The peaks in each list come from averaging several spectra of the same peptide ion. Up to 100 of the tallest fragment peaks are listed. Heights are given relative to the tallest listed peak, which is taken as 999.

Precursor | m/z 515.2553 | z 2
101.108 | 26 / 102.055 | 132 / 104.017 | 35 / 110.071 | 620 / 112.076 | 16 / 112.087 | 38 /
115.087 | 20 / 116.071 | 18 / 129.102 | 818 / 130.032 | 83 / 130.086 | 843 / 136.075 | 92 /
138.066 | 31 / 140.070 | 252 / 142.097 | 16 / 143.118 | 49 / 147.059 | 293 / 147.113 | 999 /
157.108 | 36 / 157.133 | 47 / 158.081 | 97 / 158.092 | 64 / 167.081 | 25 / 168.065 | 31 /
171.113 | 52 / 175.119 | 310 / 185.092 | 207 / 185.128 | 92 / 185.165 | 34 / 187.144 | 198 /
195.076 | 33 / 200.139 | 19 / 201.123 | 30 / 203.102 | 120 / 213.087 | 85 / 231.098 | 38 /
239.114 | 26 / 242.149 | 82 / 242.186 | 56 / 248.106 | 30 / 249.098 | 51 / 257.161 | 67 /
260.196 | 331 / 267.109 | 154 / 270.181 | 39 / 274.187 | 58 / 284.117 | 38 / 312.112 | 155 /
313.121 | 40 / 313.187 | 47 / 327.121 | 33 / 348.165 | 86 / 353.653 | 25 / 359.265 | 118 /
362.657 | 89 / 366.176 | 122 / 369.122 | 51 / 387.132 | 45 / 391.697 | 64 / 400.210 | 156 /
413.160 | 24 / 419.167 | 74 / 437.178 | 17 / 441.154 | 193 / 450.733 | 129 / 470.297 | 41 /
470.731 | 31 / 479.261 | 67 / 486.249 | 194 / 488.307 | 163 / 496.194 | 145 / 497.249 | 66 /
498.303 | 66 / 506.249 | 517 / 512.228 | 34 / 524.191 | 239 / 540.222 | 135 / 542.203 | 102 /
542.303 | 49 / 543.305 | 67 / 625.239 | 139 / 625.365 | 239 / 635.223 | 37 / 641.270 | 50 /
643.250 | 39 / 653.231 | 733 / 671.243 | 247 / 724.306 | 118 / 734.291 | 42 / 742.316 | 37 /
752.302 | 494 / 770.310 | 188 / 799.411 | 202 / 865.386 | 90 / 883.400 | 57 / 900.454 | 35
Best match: ETC(pam)HEVLK 99%
Chemical formula: C43H72N12O15S; Monoisotopic mass: 1028.4961 Da; Share of listed intensity explained: 71%; Protein's organism: Escherichia coli
Peak assignments: 101.108 [Imm-K]; 102.055 [a1]; 110.071 [Imm-H]; 129.102 [y1-H2O]; 130.086 [y1-NH3]; 147.113 [y1]; 203.102 [a2]; 213.087 [b2-H2O]; 231.098 [b2]; 239.114 [internal HE-CO]; 242.186 [y2-H2O]; 249.098 [internal HE-H2O]; 260.196 [y2]; 267.109 [internal HE]; 284.117 [internal C(pam)H-CO]; 312.112 [internal C(pam)H]; 313.121 [internal C(pam)H 13C]; 313.187 [y5(2+)]; 327.121 [b5-H2O(2+)]; 348.165 [internal HEV-H2O]; 359.265 [y3]; 366.176 [internal HEV]; 387.132 [b3-H2O]; 391.697 [y6-NH3(2+)]; 400.210 [y6(2+)]; 413.160 [internal TC(pam)H]; 441.154 [internal C(pam)HE]; 450.733 [y7(2+)]; 470.297 [y4-H2O]; 479.261 [internal HEVL]; 488.307 [y4]; 506.249 [parent-H2O(2+)]; 524.191 [b4-H2O]; 540.222 [internal C(pam)HEV]; 542.203 [b4]; 625.365 [y5]; 643.250 [a5]; 653.231 [b5-H2O]; 671.243 [b5]; 742.316 [a6]; 752.302 [b6-H2O]; 770.310 [b6]; 799.411 [y6]; 865.386 [b7-H2O]; 883.400 [b7]; 900.454 [y7]

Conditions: The origin of the sample is Escherichia coli. Precursor fragmentation: HCD.